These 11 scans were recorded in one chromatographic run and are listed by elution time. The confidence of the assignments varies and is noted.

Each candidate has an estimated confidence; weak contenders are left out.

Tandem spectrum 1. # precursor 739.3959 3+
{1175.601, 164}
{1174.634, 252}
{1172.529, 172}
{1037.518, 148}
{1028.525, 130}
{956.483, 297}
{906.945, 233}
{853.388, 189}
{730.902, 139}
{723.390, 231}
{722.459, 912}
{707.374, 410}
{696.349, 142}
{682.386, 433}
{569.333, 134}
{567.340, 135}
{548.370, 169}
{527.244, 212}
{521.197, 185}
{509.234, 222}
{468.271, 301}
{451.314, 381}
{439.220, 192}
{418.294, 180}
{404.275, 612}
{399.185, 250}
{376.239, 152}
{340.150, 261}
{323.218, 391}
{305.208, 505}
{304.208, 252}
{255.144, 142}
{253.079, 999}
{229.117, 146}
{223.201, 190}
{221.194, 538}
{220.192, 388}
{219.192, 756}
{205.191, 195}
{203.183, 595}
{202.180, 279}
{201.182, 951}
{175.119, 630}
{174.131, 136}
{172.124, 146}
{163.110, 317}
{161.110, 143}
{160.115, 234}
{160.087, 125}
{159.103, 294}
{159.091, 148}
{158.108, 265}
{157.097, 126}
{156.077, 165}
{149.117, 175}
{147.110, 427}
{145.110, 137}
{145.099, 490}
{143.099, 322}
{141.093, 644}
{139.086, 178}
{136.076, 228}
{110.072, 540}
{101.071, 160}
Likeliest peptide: unknown

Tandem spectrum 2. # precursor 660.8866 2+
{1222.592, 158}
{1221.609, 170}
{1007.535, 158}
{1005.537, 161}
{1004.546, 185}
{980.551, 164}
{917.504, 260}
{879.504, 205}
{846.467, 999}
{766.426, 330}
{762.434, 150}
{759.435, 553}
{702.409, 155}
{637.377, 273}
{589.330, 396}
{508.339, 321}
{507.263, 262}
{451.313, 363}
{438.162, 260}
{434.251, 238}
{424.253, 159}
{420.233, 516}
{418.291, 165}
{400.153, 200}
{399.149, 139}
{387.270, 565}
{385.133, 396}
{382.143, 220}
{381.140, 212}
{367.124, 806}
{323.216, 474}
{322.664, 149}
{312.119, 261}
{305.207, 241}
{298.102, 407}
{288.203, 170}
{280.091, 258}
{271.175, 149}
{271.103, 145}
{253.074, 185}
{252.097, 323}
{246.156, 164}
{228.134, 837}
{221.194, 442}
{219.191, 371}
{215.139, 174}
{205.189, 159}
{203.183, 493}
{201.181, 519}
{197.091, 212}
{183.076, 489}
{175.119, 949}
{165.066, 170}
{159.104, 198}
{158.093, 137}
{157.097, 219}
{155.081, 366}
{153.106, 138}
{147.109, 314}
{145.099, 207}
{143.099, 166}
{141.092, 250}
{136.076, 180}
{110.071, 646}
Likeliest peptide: LNLTLEEGK[+304.2054] (90%)
PTMs: an iTRAQ 8-plex tag on K9
Formula: C51[13C]7H101N14[15N]O19
Mass error: -1.3 ppm
Bond coverage: 7 of 8
Organism: Penaeus vannamei
Residues whose order the peaks leave open: L1-N2
Annotation:
ion	m/z
b2	228.13
y1	451.31
y4	766.43
y2	508.34
y3	637.38
y5	879.50
y6	980.55
b4-H2O	424.25

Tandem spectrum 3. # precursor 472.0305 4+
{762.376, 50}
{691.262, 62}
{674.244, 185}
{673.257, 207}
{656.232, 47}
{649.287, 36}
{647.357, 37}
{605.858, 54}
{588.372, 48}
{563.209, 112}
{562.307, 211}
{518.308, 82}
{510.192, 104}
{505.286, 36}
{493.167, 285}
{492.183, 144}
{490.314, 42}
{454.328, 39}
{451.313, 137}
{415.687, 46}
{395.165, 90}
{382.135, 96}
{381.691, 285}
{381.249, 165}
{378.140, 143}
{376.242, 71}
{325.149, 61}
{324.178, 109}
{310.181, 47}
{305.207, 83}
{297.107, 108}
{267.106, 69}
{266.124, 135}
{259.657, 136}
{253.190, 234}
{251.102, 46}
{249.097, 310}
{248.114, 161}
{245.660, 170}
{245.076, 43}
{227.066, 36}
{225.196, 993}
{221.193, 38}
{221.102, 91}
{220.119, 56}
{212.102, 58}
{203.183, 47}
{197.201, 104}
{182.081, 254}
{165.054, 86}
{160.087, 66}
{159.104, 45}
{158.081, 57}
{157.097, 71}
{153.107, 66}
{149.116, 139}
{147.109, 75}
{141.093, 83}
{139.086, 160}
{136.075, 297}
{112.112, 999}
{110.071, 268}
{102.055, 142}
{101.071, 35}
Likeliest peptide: [+304.2054]-AEGLPNLALNHK[+304.2054] (55%)
Annotation:
ion	m/z
Imm-H	110.07
b3	562.31
Imm-E	102.06
y1	451.31
whole tag	305.21
b1	376.24
y8++	605.86
y2	588.37
b2	505.29

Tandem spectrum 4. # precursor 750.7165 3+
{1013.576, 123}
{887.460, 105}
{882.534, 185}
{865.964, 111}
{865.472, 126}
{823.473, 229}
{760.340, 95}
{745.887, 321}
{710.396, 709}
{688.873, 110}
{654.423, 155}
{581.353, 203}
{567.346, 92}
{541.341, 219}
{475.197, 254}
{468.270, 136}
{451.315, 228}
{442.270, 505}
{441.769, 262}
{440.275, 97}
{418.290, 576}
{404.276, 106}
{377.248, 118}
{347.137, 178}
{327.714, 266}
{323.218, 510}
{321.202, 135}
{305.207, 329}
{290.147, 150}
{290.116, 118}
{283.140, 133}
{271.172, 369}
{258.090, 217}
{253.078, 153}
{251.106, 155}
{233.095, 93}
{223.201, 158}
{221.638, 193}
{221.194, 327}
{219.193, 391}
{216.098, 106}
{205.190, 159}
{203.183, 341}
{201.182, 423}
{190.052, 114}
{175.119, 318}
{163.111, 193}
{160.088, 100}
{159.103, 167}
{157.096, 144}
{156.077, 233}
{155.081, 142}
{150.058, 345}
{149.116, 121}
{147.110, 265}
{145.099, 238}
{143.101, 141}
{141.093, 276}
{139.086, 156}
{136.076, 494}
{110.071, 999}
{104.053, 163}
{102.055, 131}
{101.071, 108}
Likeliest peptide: [+304.2054]-HVIVEMPEHNPGQLGGTM (99%)
PTMs: an iTRAQ 8-plex tag on the N-terminus
Formula: C90[13C]7H156N27[15N]O29S2
Mass error: +1.6 ppm
Bond coverage: 10 of 17
Organism: Penaeus vannamei
Peptide ends: one end was not made by the enzyme
Residues whose order the peaks leave open: P7-H9, P11-G16
Annotation:
ion	m/z
Imm-H	110.07
b1	442.27
b2++	271.17
y1	150.06
b10++	745.89
b3++	327.71
b5++	441.77
b2	541.34
b1++	221.64
b5	882.53
y4-H2O	347.14
Imm-M	104.05
b3	654.42
y2	251.11
int(PGQ)	283.14
Imm-E	102.06
b6	1013.58
b4++	377.25
y3-H2O	290.12
b9++	688.87
Imm-Q	101.07
int(GGT)	216.10
y2-H2O	233.10

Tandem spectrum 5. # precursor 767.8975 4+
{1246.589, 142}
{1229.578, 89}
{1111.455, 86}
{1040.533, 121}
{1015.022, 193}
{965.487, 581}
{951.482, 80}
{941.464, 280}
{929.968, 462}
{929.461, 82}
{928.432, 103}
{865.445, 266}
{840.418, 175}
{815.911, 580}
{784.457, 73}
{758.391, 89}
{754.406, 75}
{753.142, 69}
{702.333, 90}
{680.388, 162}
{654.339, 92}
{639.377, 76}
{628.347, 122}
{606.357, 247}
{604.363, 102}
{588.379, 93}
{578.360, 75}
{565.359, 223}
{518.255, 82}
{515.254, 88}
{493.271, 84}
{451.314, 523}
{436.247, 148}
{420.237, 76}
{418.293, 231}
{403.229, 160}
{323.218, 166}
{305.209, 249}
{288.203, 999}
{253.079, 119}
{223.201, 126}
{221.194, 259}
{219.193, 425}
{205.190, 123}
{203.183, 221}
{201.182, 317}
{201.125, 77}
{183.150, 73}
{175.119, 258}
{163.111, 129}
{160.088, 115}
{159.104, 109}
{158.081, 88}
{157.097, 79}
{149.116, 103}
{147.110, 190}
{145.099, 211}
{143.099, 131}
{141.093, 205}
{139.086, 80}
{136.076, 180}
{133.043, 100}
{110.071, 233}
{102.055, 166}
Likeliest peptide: [+304.2054]-IADVEC[+57.0215]RPVGGGDVEAVVTC[+57.0215]DNK[+304.2054] (99%)
PTMs: an iTRAQ 8-plex tag on the N-terminus, carbamidomethylation on C6, carbamidomethylation on C20 and an iTRAQ 8-plex tag on K23
Formula: C114[13C]14H214N36[15N]2O44S2
Mass error: +2.6 ppm
Bond coverage: 13 of 22
Organism: Penaeus vannamei
Peptide ends: one end was not made by the enzyme
Residues whose order the peaks leave open: A2-D3, V4-G12
Annotation:
ion	m/z
b16++	965.49
b13++	815.91
y1	451.31
b15++	929.97
y5	941.46
b14++	865.45
b1	418.29
y2	565.36
b17++	1015.02
y4	840.42
Imm-E	102.06
y3	680.39
y6	1040.53
b3	604.36
Imm-C(cam)	133.04
b12++	758.39

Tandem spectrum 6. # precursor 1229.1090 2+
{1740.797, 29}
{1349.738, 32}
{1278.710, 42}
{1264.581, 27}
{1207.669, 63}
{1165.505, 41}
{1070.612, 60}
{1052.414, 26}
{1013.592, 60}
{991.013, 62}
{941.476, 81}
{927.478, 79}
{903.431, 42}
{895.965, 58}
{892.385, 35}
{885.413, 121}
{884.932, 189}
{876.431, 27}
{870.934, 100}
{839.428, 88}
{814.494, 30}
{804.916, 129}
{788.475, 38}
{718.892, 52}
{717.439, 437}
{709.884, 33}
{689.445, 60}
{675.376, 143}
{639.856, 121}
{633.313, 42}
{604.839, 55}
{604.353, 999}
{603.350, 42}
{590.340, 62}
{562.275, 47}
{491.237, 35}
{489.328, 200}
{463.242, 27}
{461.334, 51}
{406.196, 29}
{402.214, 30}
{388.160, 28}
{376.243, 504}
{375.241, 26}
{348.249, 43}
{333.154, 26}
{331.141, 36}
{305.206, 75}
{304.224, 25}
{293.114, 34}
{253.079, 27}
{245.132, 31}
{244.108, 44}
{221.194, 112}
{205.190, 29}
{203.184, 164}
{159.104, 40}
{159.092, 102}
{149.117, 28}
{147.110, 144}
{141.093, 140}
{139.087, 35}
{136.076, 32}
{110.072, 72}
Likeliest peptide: [+304.2054]-AIDIPAQGHAASGDC[+57.0215]IVSGWGA (99%)
PTMs: an iTRAQ 8-plex tag on the N-terminus and carbamidomethylation on C15
Formula: C99[13C]7H165N30[15N]O34S
Mass error: -1.1 ppm
Bond coverage: 16 of 21
Peptide ends: one end was not made by the enzyme
Residues whose order the peaks leave open: A6-Q7, G13-D14, S18-G19, W20-A22
Annotation:
ion	m/z
b3	604.35
b1	376.24
b4	717.44
b2	489.33
b15++	884.93
b11++	675.38
b14++	804.92
Imm-W	159.09
b16++	941.48
Imm-H	110.07
b9	1207.67
b17++	991.01
b8	1070.61
a4	689.45
b7	1013.59
b12++	718.89
a2	461.33
int(PAQGHA)	562.28
int(GW)	244.11
a1	348.25
b10	1278.71
int(SGW)	331.14
int(PAQGH)	491.24
b12-H2O++	709.88
b11	1349.74
b5	814.49
int(SGWG)	388.16
y3	333.15

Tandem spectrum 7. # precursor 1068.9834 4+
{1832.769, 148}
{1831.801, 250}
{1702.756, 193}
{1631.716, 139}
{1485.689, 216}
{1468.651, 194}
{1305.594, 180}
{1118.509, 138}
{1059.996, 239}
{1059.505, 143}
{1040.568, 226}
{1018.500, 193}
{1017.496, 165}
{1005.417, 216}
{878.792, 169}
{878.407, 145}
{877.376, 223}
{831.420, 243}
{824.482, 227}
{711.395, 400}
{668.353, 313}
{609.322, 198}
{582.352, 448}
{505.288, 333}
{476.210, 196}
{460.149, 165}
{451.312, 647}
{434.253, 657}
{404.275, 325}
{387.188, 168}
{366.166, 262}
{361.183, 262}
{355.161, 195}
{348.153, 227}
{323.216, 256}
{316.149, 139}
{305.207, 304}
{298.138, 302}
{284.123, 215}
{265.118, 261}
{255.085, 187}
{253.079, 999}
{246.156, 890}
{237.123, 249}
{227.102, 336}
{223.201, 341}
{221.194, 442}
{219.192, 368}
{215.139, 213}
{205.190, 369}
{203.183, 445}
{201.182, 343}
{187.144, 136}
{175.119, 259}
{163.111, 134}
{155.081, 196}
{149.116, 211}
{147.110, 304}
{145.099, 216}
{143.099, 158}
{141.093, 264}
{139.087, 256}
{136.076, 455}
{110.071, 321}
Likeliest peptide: [+304.2054]-N[+0.9840]WGHHWNEN[+0.9840]GASDNPC[+57.0215]SDIYAGPEAFSEIEMK[+304.2054] (20%); [+304.2054]-NWGHHWN[+0.9840]EN[+0.9840]GASDNPC[+57.0215]SDIYAGPEAFSEIEMK[+304.2054] (10%); [+304.2054]-NWGHHWNEN[+0.9840]GASDN[+0.9840]PC[+57.0215]SDIYAGPEAFSEIEMK[+304.2054] (10%)
Localization is not certain.
Annotation for the leading candidate:
ion	m/z
y1	451.31
Imm-Y	136.08
y2	582.35
y3	711.40
Imm-H	110.07
y4	824.48
y6	1040.57

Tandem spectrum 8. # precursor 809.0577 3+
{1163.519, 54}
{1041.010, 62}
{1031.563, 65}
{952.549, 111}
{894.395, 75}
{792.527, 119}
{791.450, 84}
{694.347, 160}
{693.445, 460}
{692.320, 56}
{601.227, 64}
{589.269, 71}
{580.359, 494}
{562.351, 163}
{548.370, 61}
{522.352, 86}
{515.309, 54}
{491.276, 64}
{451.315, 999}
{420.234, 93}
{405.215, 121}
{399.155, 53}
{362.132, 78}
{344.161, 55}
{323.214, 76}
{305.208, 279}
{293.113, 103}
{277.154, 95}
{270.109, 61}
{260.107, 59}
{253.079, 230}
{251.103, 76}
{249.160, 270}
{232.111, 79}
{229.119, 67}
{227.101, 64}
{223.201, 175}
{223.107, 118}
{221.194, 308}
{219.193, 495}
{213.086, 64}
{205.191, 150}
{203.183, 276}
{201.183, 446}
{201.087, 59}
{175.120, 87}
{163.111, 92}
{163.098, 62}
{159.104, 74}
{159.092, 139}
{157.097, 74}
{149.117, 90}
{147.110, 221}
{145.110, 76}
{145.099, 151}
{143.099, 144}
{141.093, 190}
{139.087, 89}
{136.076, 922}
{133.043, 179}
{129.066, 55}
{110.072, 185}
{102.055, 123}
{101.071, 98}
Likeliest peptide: YIQATDMAEASYEC[+57.0215]VLEK[+304.2054] (99%)
PTMs: carbamidomethylation on C14 and an iTRAQ 8-plex tag on K18
Formula: C98[13C]7H165N24[15N]O36S2
Mass error: +0.7 ppm
Bond coverage: 9 of 17
Organism: Penaeus vannamei
Residues whose order the peaks leave open: Y1-I2, A4-D6, M7-A8, E9-E13
Annotation:
ion	m/z
y1	451.32
Imm-Y	136.08
y2	580.36
y3	693.45
a2	249.16
Imm-C(cam)	133.04
y2-H2O	562.35
Imm-E	102.06
b3	405.22
y4	792.53
y5	952.55
Imm-Q	101.07
b2	277.15
b8	894.40
b6	692.32
b11-H2O	1163.52

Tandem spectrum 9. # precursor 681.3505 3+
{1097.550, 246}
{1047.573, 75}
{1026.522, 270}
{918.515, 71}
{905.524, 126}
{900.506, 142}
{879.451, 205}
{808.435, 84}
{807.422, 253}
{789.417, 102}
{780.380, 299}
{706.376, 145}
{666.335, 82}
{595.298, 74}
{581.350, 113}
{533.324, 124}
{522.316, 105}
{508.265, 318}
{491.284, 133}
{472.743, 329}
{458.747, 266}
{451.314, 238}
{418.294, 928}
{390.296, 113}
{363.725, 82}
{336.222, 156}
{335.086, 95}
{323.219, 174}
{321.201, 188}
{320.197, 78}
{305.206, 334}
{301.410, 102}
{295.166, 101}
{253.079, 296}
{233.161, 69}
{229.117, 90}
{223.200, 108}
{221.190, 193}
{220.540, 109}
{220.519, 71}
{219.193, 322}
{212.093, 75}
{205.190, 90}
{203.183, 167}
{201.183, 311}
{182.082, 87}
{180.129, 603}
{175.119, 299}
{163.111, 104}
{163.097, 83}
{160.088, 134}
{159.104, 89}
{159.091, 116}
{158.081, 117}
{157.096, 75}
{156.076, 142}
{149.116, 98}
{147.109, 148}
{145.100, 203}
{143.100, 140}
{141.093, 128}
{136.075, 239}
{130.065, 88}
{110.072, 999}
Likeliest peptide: [+304.2054]-WTNTHAFVNAAMAFR with an M+1 precursor (99%)
PTMs: an iTRAQ 8-plex tag on the N-terminus
Formula: C86[13C]7H137N26[15N]O23S
Bond coverage: 10 of 14
Organism: Penaeus vannamei
Residues whose order the peaks leave open: T2-N3, A11-F14
Annotation:
ion	m/z
Imm-H	110.07
b5++	472.74
b6++	508.27
y7	780.38
y1	175.12
y9	1026.52
b4	807.42
y10	1097.55
y8	879.45
b3	706.38
b1	491.28
Imm-W	159.09
b4-H2O	789.42
y6	666.34
y5	595.30

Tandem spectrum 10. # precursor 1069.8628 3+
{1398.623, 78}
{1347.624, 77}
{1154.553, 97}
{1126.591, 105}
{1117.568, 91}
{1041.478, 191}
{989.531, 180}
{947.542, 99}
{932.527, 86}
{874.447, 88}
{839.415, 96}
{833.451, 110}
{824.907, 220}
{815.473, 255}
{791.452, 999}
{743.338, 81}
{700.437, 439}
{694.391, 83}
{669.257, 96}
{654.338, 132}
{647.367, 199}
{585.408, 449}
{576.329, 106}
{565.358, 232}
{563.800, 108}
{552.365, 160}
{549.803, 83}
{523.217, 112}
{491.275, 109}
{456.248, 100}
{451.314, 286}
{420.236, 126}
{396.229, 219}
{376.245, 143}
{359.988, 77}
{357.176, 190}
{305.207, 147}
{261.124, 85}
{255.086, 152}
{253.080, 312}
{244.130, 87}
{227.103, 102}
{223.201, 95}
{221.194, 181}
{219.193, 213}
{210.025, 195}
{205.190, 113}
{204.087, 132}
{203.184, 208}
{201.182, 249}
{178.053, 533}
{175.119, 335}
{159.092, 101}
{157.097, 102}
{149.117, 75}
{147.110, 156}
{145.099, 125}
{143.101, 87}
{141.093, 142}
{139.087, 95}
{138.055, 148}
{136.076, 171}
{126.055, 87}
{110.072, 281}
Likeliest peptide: [+304.2054]-AAEAWVGHPYFDVIDN[+0.9840]STDFDTK[+304.2054] (90%)
PTMs: an iTRAQ 8-plex tag on the N-terminus, deamidation on N16 and an iTRAQ 8-plex tag on K23
Formula: C132[13C]14H211N33[15N]2O46
Mass error: +0.2 ppm
Bond coverage: 13 of 22
Organism: Penaeus vannamei
Residues whose order the peaks leave open: A2-E3, P9-D12, D15-N16, S17-D21
Annotation:
ion	m/z
y1	451.31
Imm-H	110.07
b12++	824.91
b4	647.37
b7	989.53
Imm-Y	136.08
y2	552.37
b1	376.25
int(PYFD)	523.22
b5	833.45
b8++	563.80
b3	576.33
b8	1126.59
Imm-W	159.09
y5-H2O++	456.25
y7	1117.57
b13++	874.45
b6	932.53
y9	1347.62

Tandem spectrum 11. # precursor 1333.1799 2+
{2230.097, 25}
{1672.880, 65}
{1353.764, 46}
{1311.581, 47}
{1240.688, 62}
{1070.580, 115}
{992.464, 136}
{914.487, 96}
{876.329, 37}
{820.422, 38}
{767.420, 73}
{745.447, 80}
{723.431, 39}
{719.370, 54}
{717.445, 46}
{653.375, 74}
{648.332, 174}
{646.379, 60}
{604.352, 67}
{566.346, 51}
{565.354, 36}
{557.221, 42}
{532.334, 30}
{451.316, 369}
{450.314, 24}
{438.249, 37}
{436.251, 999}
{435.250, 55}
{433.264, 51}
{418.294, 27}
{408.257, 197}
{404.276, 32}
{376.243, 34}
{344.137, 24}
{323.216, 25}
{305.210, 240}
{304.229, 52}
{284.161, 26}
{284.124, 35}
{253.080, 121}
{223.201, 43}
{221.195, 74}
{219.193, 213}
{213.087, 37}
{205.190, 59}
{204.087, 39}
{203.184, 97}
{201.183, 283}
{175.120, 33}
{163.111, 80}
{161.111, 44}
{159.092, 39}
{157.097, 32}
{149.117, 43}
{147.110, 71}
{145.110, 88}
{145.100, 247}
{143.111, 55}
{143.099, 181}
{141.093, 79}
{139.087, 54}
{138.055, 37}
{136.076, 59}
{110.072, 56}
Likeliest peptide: [+304.2054]-MPDATGN[+0.9840]GFDLGIGVFNSDK[+304.2054] with an M+1 precursor (90%)
PTMs: an iTRAQ 8-plex tag on the N-terminus, deamidation on N7 and an iTRAQ 8-plex tag on K20
Formula: C103[13C]14H182N28[15N]2O38S
Bond coverage: 13 of 19
Organism: Penaeus vannamei
Residues whose order the peaks leave open: P2-D3, G6-N7, G8-D10, G12-I13, G14-V15
Annotation:
ion	m/z
b1	436.25
y1	451.32
whole tag	305.21
a1	408.26
b3	648.33
b7	992.46
y7	1070.58
y5	914.49
y3	653.38
y4	767.42
y13	1672.88
y9	1240.69
b4	719.37
y2	566.35
b10	1311.58
y10	1353.76
int(PDATGN[+0.9840])	557.22
b5	820.42
int(PD)	213.09
int(PDA)	284.12
int(GV)	157.10

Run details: The sample was taken from Penaeus vannamei. Recorded for this sample: material: hepatopancreas; treatment: white spot syndrome virus infection; time: 12 h post infection. Proteins were cut into peptides with trypsin. Run on Q Exactive HF.